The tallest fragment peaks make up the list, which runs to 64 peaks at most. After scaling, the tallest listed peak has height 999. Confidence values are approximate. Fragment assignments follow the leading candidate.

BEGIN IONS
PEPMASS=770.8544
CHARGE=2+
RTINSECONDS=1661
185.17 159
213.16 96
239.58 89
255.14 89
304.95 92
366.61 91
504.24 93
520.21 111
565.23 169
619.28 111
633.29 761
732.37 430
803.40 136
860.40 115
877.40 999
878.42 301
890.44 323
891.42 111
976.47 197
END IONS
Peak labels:
504.24  y(4)
633.29  y(5)
877.40  y(7)
976.47  y(8)
565.23  b(5)
Ranked matches: {"STDNFVPFEENNK": 0.90}
PTMs: none
Elemental formula: C67H97N17O25
Precursor mass error: +6.5 ppm
Measured neutral mass: 1539.694 Da

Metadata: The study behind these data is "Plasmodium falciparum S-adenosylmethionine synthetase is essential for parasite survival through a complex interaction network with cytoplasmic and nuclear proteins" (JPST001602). The sample: organism: Plasmodium falciparum; strain: NF54; extract: streptavidin pull-down of biotinylated proteins; method: nanoLC-MS/MS Orbitrap Exploris 480 DDA positive mode. Digestion was done with trypsin. Note that fragmentation was by HCD.